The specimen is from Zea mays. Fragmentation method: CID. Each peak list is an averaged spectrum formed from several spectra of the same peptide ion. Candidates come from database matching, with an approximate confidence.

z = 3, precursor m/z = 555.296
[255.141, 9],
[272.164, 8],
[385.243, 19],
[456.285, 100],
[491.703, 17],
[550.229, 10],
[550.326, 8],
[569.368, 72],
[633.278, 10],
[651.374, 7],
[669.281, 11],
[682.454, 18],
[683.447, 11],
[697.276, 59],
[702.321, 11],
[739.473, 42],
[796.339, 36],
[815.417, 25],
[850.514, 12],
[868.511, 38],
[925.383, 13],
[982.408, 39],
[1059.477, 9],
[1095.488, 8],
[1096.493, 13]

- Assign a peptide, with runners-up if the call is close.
  M[Oxidation]KEEYVEGLIAIPR
Match confidence: 99%

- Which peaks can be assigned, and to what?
  272.164 y(2)+ +PR | 385.243 y(3)+ +I | 456.285 y(4)+ +A | 569.368 y(5)+ +I | 682.454 y(6)+ +L | 739.473 y(7)+ +G | 868.511 y(8)+ +E | 697.276 b(5)+ | 796.339 b(6)+ +V | 925.383 b(7)+ +E | 982.408 b(8)+ +G | 491.703 b(8)++ | 1095.488 b(9)+ +L | 255.141 y(2)-NH3+ | 850.514 y(8)-H2O+ | 633.278 b(5)-CH4SO+ | 669.281 a(5)+ | 683.447 y(6)+ M+1

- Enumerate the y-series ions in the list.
  y2, y3, y4, y5, y6, y7 and y8.

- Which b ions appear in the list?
  b5, b6, b7, b8 and b9.

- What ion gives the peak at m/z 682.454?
  The identity of the m/z 682.454 peak is y(6)+: the last 6 residues (LIAIPR), charge 1+.

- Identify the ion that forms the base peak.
  The peak at m/z 456.285 is assigned to y(4)+, which represents the last 4 residues (AIPR), charge 1+.